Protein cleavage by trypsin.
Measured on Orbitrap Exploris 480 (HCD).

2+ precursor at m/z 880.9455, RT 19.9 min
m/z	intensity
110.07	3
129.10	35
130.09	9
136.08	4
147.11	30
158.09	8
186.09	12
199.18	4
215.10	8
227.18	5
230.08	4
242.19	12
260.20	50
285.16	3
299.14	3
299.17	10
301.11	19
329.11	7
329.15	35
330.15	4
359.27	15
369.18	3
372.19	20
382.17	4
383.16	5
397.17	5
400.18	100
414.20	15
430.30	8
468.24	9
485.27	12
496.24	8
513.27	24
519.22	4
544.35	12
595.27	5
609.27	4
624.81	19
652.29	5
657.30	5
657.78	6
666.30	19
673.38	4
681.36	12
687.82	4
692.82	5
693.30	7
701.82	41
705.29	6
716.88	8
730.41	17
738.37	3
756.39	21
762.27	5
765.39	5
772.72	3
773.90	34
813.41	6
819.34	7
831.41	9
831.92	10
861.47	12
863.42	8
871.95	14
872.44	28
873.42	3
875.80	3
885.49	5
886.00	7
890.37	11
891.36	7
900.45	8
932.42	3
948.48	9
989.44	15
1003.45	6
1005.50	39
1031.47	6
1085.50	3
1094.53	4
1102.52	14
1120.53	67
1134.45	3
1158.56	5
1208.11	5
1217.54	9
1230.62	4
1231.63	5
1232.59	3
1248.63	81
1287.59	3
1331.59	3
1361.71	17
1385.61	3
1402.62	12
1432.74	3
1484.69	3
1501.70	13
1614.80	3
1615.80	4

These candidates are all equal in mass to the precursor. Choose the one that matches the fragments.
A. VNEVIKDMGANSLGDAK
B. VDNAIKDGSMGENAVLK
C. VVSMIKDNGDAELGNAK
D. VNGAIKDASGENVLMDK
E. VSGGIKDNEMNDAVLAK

B
Ion matches (b and y): 3 for A, 34 for B, 4 for C, 3 for D and 9 for E.

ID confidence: secure, 99%
Peak identities: [(400.18, "b4"), (1248.63, "y12"), (1120.53, "y11"), (260.20, "y2"), (701.82, "b14(2+)"), (1005.50, "y10"), (329.15, "b3"), (129.10, "y1-H2O"), (773.90, "y15(2+)"), (147.11, "y1"), (872.44, "parent-NH3(2+)"), (513.27, "b5"), (756.39, "b7"), (372.19, "a4"), (301.11, "internal-DNA"), (624.81, "y12(2+)"), (666.30, "b13(2+)"), (1361.71, "y13"), (730.41, "y7"), (359.27, "y3"), (414.20, "internal-DNAI"), (1102.52, "y11-H2O"), (871.95, "parent-H2O(2+)"), (1501.70, "b15"), (681.36, "y13(2+)"), (485.27, "a5"), (242.19, "y2-H2O"), (186.09, "internal-NA"), (544.35, "y5"), (1402.62, "b14"), (831.92, "y16(2+) iso1"), (299.17, "internal-NAI"), (831.41, "y16(2+)"), (948.48, "y9"), (130.09, "y1-NH3"), (1217.54, "b12"), (215.10, "b2"), (900.45, "b9"), (430.30, "y4"), (716.88, "y14(2+)"), (496.24, "b5-NH3"), (158.09, "internal-NA-CO"), (693.30, "b14-NH3(2+)"), (657.78, "b13-NH3(2+)"), (1031.47, "b10"), (813.41, "b8"), (657.30, "b13-H2O(2+)"), (692.82, "b14-H2O(2+)"), (383.16, "b4-NH3"), (1231.63, "y12-H2O iso1"), (765.39, "y15-NH3(2+)"), (609.27, "b12(2+)"), (1615.80, "b16 iso1"), (382.17, "b4-H2O"), (1230.62, "y12-H2O"), (673.38, "y6"), (230.08, "internal-DN"), (1614.80, "b16"), (1331.59, "b13"), (738.37, "b7-H2O"), (1432.74, "y14"), (1385.61, "b14-NH3"), (285.16, "internal-NAV")]